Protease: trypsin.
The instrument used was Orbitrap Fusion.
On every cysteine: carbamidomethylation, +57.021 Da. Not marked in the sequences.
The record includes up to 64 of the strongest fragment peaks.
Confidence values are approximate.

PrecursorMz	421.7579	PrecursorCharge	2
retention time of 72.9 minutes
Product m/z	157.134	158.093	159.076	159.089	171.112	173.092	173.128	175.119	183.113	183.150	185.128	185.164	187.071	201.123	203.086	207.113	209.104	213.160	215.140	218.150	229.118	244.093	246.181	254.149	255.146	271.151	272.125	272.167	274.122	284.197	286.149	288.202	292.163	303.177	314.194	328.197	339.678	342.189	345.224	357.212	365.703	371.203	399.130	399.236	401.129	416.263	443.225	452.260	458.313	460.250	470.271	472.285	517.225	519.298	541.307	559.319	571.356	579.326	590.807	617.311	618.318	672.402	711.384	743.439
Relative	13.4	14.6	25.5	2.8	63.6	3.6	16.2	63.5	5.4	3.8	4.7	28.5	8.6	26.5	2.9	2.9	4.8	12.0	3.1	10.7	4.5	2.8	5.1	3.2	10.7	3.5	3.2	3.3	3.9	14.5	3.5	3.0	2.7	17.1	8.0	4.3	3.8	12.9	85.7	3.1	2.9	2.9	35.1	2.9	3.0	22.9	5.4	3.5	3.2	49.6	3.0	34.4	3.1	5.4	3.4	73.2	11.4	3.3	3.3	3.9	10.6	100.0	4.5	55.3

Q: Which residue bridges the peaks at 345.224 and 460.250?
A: The gap amounts to 115.026; the matching residue is aspartate (D) at residue mass 115.027.

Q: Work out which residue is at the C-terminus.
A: R (arginine).

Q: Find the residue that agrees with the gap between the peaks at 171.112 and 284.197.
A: They sit 113.085 apart, and that matches leucine or isoleucine (L/I) (residue mass 113.084).

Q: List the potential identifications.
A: VALVDGLR, confident

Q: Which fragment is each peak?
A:
y(1)	175.12
y(2)	288.20
y(3)	345.22
y(4)	460.25
y(5)	559.32
y(6)	672.40
y(7)	743.44
b(2)	171.11
b(3)	284.20
y(1)-NH3	158.09
y(3)-NH3	328.20
y(4)-NH3	443.23
y(5)-H2O	541.31
AL-CO internal	157.13
AL internal	185.13
LV-CO internal	185.16
LV internal	213.16
VDG internal	272.13